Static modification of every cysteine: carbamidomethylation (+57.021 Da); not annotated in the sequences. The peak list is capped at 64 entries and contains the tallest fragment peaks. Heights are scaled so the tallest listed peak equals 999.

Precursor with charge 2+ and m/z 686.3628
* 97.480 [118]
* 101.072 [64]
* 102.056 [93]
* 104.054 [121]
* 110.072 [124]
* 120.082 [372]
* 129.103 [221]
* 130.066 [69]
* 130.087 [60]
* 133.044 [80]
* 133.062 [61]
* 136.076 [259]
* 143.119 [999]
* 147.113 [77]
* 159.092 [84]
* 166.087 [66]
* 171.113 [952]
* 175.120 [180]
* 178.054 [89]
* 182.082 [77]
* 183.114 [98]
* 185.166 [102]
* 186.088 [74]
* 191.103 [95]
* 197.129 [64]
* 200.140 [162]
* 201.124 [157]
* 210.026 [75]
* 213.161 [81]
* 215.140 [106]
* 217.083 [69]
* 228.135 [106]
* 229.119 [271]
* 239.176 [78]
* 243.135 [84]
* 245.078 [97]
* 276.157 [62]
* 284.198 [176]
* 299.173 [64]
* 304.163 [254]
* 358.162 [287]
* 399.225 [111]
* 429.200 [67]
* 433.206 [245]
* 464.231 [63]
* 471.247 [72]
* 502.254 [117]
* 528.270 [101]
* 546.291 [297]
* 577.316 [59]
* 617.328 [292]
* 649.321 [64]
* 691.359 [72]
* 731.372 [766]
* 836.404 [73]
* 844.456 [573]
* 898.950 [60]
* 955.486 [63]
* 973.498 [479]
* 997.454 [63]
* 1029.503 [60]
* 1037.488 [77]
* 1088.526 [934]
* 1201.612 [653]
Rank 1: AVLDELNALEER
Match confidence: 99%
Monoisotopic mass: 1370.7042 Da
Precursor error: +5.0 ppm
Share of listed intensity explained: 74%
Backbone bonds with an ion: 10 of 11
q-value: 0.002
Specificity: one end was not made by the enzyme
Assigned peaks: 175.120 y1, 304.163 y2, 433.206 y3, 546.291 y4, 617.328 y5, 731.372 y6, 844.456 y7, 973.498 y8, 1088.526 y9, 1201.612 y10, 171.113 b2, 284.198 b3, 399.225 b4, 528.270 b5, 955.486 y8-H2O, 143.119 a2, 185.166 internal-VL-CO, 186.088 internal-NA, 200.140 internal-LN-CO, 201.124 internal-LD-CO, 213.161 internal-VL, 215.140 internal-EL-CO, 217.083 internal-DE-CO, 228.135 internal-LN, 229.119 internal-LD, 243.135 internal-EL, 245.078 internal-DE, 299.173 internal-LNA, 358.162 internal-LDE, 471.247 internal-LDEL, 102.056 Imm-E

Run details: The peptides result from digestion with trypsin. Note that the data were acquired on Q Exactive with HCD fragmentation.